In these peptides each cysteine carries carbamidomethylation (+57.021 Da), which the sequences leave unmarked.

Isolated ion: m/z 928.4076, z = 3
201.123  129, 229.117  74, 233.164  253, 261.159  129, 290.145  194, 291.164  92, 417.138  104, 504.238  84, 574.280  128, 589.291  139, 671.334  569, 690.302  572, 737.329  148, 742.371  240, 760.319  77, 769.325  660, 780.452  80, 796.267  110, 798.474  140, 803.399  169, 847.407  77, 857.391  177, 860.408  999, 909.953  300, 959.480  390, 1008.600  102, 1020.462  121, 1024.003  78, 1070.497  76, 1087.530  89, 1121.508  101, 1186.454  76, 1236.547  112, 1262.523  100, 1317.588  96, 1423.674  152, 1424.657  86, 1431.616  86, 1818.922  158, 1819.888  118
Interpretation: IFSENKNNM(+15.99)EENDDQVGIGEVDDR
Reliability: 0.90
Other contenders: none
Theoretical neutral mass: 2782.1988 Da
Cleavages seen: 9 of 23
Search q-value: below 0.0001
Source protein: Calpain-A (100119123, A0A7M7J1S0)
Residues the ladder does not order: I1-F2, S3-E11, G17-I18, G19-E20, V21-D22, D23-R24
Annotated peaks:
201.123,EV-28 internal
229.117,EV internal
233.164,a2
261.159,b2
290.145,y2
504.238,y4
690.302,y6
860.408,y8
959.480,y9
1070.497,y10-17
1087.530,y10
1317.588,y12
1431.616,y13
Another precursor seems to contribute: GFDPGM(+15.99)DTYDAPPADGSK (2+), giving y3 291.164, y6 574.280, y7 671.334, y8 742.371, y9 857.391, y10 1020.462, y11 1121.508

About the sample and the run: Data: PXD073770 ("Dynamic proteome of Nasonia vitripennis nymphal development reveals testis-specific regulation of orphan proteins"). The sample was sourced from Nasonia vitripennis. Enzyme: trypsin. The measurements were made on Q Exactive HF.